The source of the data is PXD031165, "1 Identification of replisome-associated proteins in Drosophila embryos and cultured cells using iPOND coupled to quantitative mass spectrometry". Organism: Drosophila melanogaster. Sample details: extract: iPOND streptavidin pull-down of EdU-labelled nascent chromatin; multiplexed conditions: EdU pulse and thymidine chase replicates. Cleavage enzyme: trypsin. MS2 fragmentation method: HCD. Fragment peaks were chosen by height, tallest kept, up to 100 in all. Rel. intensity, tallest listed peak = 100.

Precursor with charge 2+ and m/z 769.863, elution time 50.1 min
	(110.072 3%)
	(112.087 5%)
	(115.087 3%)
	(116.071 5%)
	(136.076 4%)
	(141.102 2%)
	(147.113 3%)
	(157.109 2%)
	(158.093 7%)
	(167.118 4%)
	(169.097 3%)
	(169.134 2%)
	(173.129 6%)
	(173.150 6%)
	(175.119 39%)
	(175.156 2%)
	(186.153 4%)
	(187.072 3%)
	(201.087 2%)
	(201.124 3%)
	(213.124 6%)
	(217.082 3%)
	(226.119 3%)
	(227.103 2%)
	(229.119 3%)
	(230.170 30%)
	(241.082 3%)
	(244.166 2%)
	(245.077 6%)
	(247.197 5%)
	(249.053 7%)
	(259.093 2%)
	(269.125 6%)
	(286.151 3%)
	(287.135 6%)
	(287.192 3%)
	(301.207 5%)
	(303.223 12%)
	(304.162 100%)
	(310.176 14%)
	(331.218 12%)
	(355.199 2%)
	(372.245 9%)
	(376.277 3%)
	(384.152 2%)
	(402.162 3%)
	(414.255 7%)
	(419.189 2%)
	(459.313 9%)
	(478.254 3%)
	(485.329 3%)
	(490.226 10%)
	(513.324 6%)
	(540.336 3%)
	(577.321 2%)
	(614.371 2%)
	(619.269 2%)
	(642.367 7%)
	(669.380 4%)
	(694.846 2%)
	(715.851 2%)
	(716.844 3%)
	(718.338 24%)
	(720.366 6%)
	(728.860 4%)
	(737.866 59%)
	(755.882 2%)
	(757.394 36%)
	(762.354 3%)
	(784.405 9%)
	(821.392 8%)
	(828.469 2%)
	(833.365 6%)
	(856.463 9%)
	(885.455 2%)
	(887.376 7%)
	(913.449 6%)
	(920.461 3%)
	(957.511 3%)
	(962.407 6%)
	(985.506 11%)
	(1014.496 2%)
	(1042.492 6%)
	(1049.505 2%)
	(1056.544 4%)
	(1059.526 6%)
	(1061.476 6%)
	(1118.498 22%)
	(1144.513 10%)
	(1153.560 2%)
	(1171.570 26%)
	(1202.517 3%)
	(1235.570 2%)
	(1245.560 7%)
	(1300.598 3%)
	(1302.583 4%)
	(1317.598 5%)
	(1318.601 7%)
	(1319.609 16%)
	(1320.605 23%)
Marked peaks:
- y1, 175.119
- y2, 304.162
- y3, 419.189
- y4, 490.226
- y5, 619.269
- y6, 718.338
- y7, 833.365
- y8, 962.407
- y9, 1061.476
- b1, 331.218
- b2, 478.254
- b3, 577.321
- b5, 821.392
- b6, 920.461
- b7, 1049.505
- b9, 1235.570
- y1-H2O, 157.109
- y1-NH3, 158.093
- y2-H2O, 286.151
- y2-NH3, 287.135
- y3-NH3, 402.162
- y10-CH4SO, 1144.513
- b2-CH4SO, 414.255
- b3-CH4SO, 513.324
- b4-CH4SO, 642.367
- b5-CH4SO, 757.394
- b6-CH4SO, 856.463
- b7-CH4SO, 985.506
- b8-CH4SO, 1056.544
- b9-CH4SO, 1171.570
- a1, 303.223
- parent-CH4SO^2, 737.866
- imm R-NH3, 112.087
- intact tag, 230.170
Match: (tmt)-TM(ox)VEDVEADER
Certainty: 99%
Not ruled out: nothing close
Mods: a TMT 6/10/11-plex tag on the N-terminus and oxidation on M2
Elemental formula: C59[13C]4H104N15[15N]O26S
Share of listed intensity explained: 60%
Bond coverage: 10 of 10
Taxon: Drosophila melanogaster
Residues the ladder does not order: none